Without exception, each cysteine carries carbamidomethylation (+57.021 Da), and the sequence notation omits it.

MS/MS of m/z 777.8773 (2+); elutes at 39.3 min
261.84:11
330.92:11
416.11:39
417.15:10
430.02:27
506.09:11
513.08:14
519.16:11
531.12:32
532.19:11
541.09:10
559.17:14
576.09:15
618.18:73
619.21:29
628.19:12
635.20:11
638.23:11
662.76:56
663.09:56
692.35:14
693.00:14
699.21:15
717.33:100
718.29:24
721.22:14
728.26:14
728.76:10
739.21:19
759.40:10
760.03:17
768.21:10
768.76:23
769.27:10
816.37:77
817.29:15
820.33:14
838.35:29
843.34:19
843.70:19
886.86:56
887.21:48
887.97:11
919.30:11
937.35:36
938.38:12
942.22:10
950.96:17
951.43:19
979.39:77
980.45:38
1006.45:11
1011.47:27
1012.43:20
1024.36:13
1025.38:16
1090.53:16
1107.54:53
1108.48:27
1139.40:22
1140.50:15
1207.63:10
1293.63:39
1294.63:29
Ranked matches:
1. TCSVQYVVSDPATK [0.99]
Mods: only the fixed ones
Chemical formula: C66H107N17O24S
Cleavages seen: 8 of 13
Observed mass: 1553.740 Da
Residues the ladder does not order: T1-C2, S3-V4, P11-K14
Peak annotations:
261.84:11 n/a
330.92:11 n/a
416.11:39 y4
417.15:10 y4 iso1
430.02:27 b4-H2O
506.09:11 n/a
513.08:14 n/a
519.16:11 n/a
531.12:32 y5
532.19:11 y5 iso1
541.09:10 n/a
559.17:14 b5-NH3
576.09:15 b5
618.18:73 y6
619.21:29 y6 iso1
628.19:12 n/a
635.20:11 n/a
638.23:11 n/a
662.76:56 n/a
663.09:56 n/a
692.35:14 n/a
693.00:14 n/a
699.21:15 n/a
717.33:100 y7
718.29:24 y7 iso1
721.22:14 b6-H2O
728.26:14 n/a
728.76:10 n/a
739.21:19 b6
759.40:10 n/a
760.03:17 n/a
768.21:10 n/a
768.76:23 p-H2O++
769.27:10 n/a
816.37:77 y8
817.29:15 y8 iso1
820.33:14 b7-H2O
838.35:29 b7
843.34:19 n/a
843.70:19 n/a
886.86:56 n/a
887.21:48 n/a
887.97:11 n/a
919.30:11 b8-H2O
937.35:36 b8
938.38:12 b8 iso1
942.22:10 n/a
950.96:17 n/a
951.43:19 n/a
979.39:77 y9
980.45:38 y9 iso1
1006.45:11 b9-H2O
1011.47:27 n/a
1012.43:20 n/a
1024.36:13 b9
1025.38:16 n/a
1090.53:16 n/a
1107.54:53 y10
1108.48:27 y10 iso1
1139.40:22 b10
1140.50:15 b10 iso1
1207.63:10 n/a
1293.63:39 y12
1294.63:29 y12 iso1

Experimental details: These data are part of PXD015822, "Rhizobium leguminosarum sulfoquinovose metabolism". The biological material was derived from Rhizobium cf. leguminosarum. Conditions of this sample: material: whole cell lysate; treatment: sulfoquinovose. Protein digestion was performed with trypsin. The measurements used LTQ Orbitrap Elite as the mass spectrometer and CID for fragmentation. Fragment m/z values are accurate only to about 0.5.